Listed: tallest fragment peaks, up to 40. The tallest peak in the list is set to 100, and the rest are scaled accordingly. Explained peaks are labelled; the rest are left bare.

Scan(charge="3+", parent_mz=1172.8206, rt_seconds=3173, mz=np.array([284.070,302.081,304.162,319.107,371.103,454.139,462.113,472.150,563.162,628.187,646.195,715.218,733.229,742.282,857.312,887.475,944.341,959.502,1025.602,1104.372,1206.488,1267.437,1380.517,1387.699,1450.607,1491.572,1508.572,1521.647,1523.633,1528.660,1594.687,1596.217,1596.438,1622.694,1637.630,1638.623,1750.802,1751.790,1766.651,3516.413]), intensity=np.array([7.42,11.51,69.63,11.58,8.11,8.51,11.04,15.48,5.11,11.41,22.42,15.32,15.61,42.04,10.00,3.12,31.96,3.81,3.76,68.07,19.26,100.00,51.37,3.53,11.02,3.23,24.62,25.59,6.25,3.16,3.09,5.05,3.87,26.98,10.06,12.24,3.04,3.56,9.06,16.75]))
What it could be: unassigned

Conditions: The sample comes from Schistosoma mansoni. Digest: trypsin.